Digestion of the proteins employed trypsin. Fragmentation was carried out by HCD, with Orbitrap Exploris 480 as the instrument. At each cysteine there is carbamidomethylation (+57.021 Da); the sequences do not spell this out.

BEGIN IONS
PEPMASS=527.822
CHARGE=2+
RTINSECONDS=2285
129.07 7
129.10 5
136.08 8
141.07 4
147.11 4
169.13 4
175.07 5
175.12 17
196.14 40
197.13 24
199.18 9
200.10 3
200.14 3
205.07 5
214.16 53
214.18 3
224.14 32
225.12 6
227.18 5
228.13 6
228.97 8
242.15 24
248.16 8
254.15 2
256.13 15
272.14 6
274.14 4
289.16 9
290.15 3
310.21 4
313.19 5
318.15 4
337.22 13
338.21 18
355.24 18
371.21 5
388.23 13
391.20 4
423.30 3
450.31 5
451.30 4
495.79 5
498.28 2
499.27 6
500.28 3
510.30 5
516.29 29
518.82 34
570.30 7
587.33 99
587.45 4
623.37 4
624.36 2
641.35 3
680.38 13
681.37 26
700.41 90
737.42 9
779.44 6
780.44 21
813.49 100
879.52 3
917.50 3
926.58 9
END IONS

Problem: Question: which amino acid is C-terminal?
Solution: Arginine [R].

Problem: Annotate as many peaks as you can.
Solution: 175.12 [y1] | 289.16 [y2] | 388.23 [y3] | 516.29 [y4] | 587.33 [y5] | 700.41 [y6] | 813.49 [y7] | 926.58 [y8] | 242.15 [b2] | 355.24 [b3] | 272.14 [y2-NH3] | 371.21 [y3-NH3] | 498.28 [y4-H2O] | 499.27 [y4-NH3] | 570.30 [y5-NH3] | 224.14 [b2-H2O] | 225.12 [b2-NH3] | 337.22 [b3-H2O] | 338.21 [b3-NH3] | 450.31 [b4-H2O] | 214.16 [a2] | 518.82 [precursor-H2O 2+] | 199.18 [internal-LL-CO] | 200.10 [internal-AQ] | 200.14 [internal-QV-CO] | 227.18 [internal-LL] | 228.13 [internal-QV] | 313.19 [internal-LAQ]

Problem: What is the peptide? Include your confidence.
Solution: QLLLAQVNR
Assignment confidence: confident, 99%

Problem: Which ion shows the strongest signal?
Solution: Assignment for m/z 813.49: y7, i.e. the last 7 residues (LLAQVNR), charge 1+.

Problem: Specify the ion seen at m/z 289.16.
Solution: The peak at m/z 289.16 is y2: the last 2 residues (NR), charge 1+.

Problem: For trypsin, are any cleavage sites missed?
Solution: No site was missed.

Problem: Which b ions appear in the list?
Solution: b2 and b3.